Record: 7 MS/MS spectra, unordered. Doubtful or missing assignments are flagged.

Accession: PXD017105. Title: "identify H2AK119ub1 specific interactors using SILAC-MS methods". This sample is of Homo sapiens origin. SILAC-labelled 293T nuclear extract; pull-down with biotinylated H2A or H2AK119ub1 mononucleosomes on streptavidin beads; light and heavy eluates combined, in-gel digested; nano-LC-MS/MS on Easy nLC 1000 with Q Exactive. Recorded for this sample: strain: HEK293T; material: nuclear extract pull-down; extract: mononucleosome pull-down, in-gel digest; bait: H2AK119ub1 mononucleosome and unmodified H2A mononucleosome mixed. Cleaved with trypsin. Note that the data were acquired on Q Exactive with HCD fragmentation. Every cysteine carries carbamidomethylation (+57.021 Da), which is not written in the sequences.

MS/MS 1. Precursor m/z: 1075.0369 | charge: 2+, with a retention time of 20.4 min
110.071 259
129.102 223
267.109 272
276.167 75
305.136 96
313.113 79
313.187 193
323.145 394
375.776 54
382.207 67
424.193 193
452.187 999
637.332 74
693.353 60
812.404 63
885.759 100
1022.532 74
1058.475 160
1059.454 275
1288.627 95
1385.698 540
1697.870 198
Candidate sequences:
1. GQHEPSKPPPAGETVTGGFGAK (confidence 60%)
Peaks accounted for: 110.071 is Imm-H | 129.102 is y1-H2O | 267.109 is int HE | 305.136 is b3-H2O | 313.187 is int PSK | 323.145 is b3 | 424.193 is a4 | 452.187 is b4 | 637.332 is y7 | 693.353 is y15++ | 1385.698 is y15 | 1697.870 is y18

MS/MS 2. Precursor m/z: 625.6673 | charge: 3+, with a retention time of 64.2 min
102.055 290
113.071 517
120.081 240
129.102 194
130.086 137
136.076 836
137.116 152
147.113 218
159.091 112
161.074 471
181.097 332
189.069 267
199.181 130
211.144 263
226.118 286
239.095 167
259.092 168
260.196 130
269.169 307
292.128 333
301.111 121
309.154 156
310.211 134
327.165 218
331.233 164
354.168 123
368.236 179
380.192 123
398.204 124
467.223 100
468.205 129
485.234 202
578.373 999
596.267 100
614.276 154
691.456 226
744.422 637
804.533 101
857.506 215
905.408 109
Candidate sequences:
1. YQPQTASELIGNELAIK (confidence 90%)
Peaks accounted for: 102.055 is Imm-E | 129.102 is y1-H2O | 130.086 is y1-NH3 | 136.076 is Imm-Y | 147.113 is y1 | 260.196 is y2 | 292.128 is b2 | 301.111 is int GNE | 309.154 is int PQT-H2O | 327.165 is int PQT | 331.233 is y3 | 398.204 is int PQTA | 485.234 is int PQTAS | 614.276 is int PQTASE | 744.422 is y7 | 857.506 is y8

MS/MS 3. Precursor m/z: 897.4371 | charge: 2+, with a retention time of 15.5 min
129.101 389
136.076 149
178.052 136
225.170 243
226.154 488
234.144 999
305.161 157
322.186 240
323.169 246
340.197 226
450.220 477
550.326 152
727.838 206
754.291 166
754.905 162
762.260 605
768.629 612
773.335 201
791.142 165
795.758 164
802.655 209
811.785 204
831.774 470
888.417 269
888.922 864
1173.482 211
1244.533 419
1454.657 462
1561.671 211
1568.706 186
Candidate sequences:
1. KPNPLANSNTSGYSESK (confidence 90%)
Peaks accounted for: 129.101 is y1-H2O | 136.076 is Imm-Y | 226.154 is b2 | 234.144 is y2 | 322.186 is b3-H2O | 323.169 is b3-NH3 | 340.197 is b3 | 450.220 is y4 | 550.326 is b5 | 727.838 is y14++ | 888.417 is p-H2O++ | 888.922 is p-NH3++ | 1173.482 is y11 | 1244.533 is y12 | 1454.657 is y14 | 1568.706 is y15

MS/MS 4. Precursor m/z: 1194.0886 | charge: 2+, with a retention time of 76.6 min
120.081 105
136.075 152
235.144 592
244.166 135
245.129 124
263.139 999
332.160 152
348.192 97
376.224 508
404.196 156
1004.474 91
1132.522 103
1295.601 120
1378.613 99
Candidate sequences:
1. VYLAPFSLSNYQLDQLMCPK (confidence 90%)
Peaks accounted for: 120.081 is Imm-F | 136.075 is Imm-Y | 235.144 is a2 | 244.166 is y2 | 245.129 is b2-H2O | 263.139 is b2 | 332.160 is int PFS | 348.192 is int YLA | 376.224 is b3 | 404.196 is y3 | 1004.474 is y8 | 1295.601 is y10

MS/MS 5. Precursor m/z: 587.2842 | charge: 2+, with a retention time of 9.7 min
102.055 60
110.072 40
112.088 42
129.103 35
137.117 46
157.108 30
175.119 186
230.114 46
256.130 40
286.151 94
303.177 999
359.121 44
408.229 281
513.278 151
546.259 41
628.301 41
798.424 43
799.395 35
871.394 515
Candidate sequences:
1. GGEDLRQDQR (confidence 90%)
Peaks accounted for: 102.055 is Imm-E | 112.088 is Imm-R-NH3 | 157.108 is y1-H2O | 175.119 is y1 | 286.151 is y2-NH3 | 303.177 is y2 | 359.121 is b4 | 408.229 is y6++ | 513.278 is int DLRQ | 546.259 is y4 | 628.301 is b6 | 798.424 is y6-NH3 | 871.394 is b8

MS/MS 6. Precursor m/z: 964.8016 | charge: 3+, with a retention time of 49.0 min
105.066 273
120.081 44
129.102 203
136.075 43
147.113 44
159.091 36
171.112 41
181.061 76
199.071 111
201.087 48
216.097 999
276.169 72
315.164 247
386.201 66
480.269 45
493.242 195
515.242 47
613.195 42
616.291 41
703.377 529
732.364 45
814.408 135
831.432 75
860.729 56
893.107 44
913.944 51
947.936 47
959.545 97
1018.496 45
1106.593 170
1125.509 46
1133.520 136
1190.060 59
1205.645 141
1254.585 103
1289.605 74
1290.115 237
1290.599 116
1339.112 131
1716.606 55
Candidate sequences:
1. SQVAELNDDDKDDEIVFKQPISCVK (confidence 90%)
Peaks accounted for: 120.081 is Imm-F | 129.102 is y1-H2O | 147.113 is y1 | 171.112 is int VA | 199.071 is b2-NH3 | 201.087 is int AE | 216.097 is b2 | 276.169 is int FK | 315.164 is b3 | 386.201 is b4 | 480.269 is y8++ | 493.242 is y4 | 515.242 is b5 | 703.377 is y6 | 814.408 is y7-NH3 | 831.432 is y7 | 959.545 is y8 | 1018.496 is y17++ | 1106.593 is y9 | 1205.645 is y10 | 1289.605 is y22++

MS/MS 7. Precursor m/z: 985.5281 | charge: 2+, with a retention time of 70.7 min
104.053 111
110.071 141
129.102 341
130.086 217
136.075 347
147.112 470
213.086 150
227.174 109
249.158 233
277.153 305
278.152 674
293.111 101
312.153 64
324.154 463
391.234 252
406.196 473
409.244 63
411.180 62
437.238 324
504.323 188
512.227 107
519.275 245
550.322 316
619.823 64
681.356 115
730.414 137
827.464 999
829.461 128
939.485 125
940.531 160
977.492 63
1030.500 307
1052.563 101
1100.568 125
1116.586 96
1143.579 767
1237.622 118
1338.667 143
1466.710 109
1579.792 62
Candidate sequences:
1. LYELLTHCIPPEIIMK (confidence 99%)
Peaks accounted for: 104.053 is Imm-M | 110.071 is Imm-H | 129.102 is y1-H2O | 130.086 is y1-NH3 | 136.075 is Imm-Y | 147.112 is y1 | 227.174 is int LL | 249.158 is a2 | 277.153 is b2 | 278.152 is y2 | 293.111 is int YE | 324.154 is int PPE | 391.234 is y3 | 406.196 is b3 | 411.180 is int HCI | 437.238 is int IPPE | 504.323 is y4 | 512.227 is int LTHC | 519.275 is b4 | 550.322 is int PPEII | 681.356 is int PPEIIM | 730.414 is y6 | 827.464 is y7 | 940.531 is y8 | 1030.500 is b8 | 1100.568 is y9 | 1143.579 is b9 | 1237.622 is y10 | 1338.667 is y11 | 1466.710 is b12 | 1579.792 is b13